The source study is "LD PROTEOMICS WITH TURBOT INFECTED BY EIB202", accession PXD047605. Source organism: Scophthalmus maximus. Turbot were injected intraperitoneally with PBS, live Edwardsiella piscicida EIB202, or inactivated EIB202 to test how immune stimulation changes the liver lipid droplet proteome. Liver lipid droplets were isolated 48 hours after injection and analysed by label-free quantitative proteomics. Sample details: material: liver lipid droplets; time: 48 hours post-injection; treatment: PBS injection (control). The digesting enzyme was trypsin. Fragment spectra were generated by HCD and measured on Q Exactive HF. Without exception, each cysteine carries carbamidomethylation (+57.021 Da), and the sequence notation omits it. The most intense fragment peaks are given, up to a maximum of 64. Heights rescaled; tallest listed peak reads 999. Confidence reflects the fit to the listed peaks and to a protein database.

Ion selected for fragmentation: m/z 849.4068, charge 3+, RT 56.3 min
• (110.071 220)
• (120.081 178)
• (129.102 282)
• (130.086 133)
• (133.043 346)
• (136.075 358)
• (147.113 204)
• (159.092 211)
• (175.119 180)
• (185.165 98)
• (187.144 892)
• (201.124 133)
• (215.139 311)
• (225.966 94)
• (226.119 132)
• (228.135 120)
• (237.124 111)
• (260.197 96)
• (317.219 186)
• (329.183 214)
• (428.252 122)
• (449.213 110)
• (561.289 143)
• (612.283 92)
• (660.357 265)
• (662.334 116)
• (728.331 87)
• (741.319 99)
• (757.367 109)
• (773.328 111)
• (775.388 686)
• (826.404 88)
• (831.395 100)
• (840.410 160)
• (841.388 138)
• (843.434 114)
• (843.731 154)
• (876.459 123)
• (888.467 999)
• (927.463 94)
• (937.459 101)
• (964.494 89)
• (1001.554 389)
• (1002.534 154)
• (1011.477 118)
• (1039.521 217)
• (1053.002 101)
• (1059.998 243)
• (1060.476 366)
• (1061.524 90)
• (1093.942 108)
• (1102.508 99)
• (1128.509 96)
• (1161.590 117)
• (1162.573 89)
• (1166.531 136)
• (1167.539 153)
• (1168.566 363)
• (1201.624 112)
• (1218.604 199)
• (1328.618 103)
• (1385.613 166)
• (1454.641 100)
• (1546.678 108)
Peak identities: 888.467 = y8, 187.144 = a2, 775.388 = y7, 1001.554 = y9, 1168.566 = b10, 136.075 = Y immonium, 133.043 = C(cam) immonium, 215.139 = b2, 129.102 = y1-H2O, 660.357 = y6, 110.071 = H immonium, 1039.521 = b9, 329.183 = b3, 147.113 = y1, 1218.604 = y11, 317.219 = y3, 1385.613 = b12, 843.731 = precursor-NH3(3+), 561.289 = y5, 1166.531 = y20(2+), 130.086 = y1-NH3, 876.459 = b8, 428.252 = b4, 228.135 = internal IN, 1161.590 = y10, 773.328 = b13(2+), 449.213 = internal VPHD, 757.367 = y7-H2O, 741.319 = internal PHDVYE, 260.197 = y2, 612.283 = internal PHDVY
Suggested sequence: TINVPHDVYECGCILDVEDGLK
Assignment confidence: good, 90%
PTMs: only the fixed ones; Formula: C109H172N28O38S2; Error: +6.2 ppm; Backbone bonds with an ion: 16 of 21; Stretches of unproven order: T1-I2, P5-V8, E18-D19